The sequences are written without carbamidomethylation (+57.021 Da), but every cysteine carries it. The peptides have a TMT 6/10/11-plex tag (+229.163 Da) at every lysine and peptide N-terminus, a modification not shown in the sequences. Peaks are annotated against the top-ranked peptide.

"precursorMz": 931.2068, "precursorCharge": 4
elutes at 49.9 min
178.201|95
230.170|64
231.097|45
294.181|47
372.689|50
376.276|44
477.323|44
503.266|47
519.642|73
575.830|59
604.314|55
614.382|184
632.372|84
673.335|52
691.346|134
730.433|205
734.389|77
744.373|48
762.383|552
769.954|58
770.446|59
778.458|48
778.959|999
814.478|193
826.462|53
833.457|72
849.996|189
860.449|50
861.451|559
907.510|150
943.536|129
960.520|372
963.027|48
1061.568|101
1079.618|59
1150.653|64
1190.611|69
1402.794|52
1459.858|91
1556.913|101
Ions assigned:
| m/z | ion |
|---|---|
| 376.276 | y1 |
| 477.323 | y2 |
| 614.382 | y3 |
| 826.462 | y5 |
| 1079.618 | y7 |
| 1150.653 | y8 |
| 575.830 | y8²⁺ |
| 632.372 | y9²⁺ |
| 1459.858 | y11 |
| 730.433 | y11²⁺ |
| 1556.913 | y12 |
| 778.959 | y12²⁺ |
| 519.642 | y12³⁺ |
| 814.478 | y13²⁺ |
| 849.996 | y14²⁺ |
| 907.510 | y15²⁺ |
| 503.266 | b3 |
| 604.314 | b4 |
| 691.346 | b5 |
| 762.383 | b6 |
| 861.451 | b7 |
| 960.520 | b8 |
| 1061.568 | b9 |
| 1190.611 | b10 |
| 769.954 | y12-H2O²⁺ |
| 770.446 | y12-NH3²⁺ |
| 963.027 | y16-H2O²⁺ |
| 673.335 | b5-H2O |
| 744.373 | b6-H2O |
| 734.389 | a6 |
| 833.457 | a7 |
| 231.097 | int. ET |
| 294.181 | int. PPV |
| 230.170 | whole tag |
Proposed peptide: GSETSAVVTEEDDDDEDAAPPVIAPRPDHTK
Confidence: 99%
PTMs: only the fixed ones; Molecular formula: C151[13C]8H251N39[15N]2O61; Calculated mass: 3720.8008 Da; Mass error: -0.7 ppm; Intensity explained: 92%; Bond coverage: 20 of 30; Source protein: Serine/threonine-protein kinase PAK 2 (Pak2, Q8CIN4); Position in protein: 161-191; Precursor neutral mass: 3720.798 Da; Order not fixed by the main ion series: G1-E3, E11-E16, P21-V22, P25-R26, P27-D28

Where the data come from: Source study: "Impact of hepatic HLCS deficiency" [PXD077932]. Sample: Mus musculus. Proteins were proteolysed with trypsin. Peptides were fragmented with HCD and the spectra were recorded on Orbitrap Fusion Lumos.